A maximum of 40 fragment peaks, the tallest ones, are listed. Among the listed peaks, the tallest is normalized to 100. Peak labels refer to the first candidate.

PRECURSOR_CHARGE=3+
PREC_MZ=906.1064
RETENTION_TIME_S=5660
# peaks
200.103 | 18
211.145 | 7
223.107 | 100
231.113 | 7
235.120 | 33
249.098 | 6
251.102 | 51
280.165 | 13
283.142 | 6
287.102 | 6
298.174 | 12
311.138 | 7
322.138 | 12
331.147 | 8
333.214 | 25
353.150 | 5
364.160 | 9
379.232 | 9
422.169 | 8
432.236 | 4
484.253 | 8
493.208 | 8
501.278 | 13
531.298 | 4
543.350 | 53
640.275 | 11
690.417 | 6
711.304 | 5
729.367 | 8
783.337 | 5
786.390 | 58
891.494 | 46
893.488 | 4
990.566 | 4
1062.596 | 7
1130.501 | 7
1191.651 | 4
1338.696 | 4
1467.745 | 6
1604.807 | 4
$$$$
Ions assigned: 200.10: internal AQ; 211.15: internal PI; 223.11: a2; 235.12: internal PH; 251.10: b2; 280.17: internal PIS-H2O; 283.14: internal ANP; 298.17: internal PIS; 311.14: internal FY; 322.14: b3; 333.21: y3; 364.16: internal PHE; 531.30: y11++; 543.35: y5; 640.28: internal PHEFE; 690.42: y6; 891.49: y9; 990.57: y10
Plausible peptides:
1) SYAQFYAANPHEFEAVGGSFPISVK: good, 90%
Molecular formula: C127H178N30O37
Calculated monoisotopic mass: 2715.2969 Da
Intensity explained: 68%
Backbone bonds with an ion: 8 of 24
Taxon: Priestia megaterium
Neutral mass: 2715.297 Da

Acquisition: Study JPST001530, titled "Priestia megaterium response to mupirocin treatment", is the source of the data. This one is from Priestia megaterium NBRC 15308 = ATCC 14581. Digestion was done with trypsin. The mass spectrometer was Q Exactive.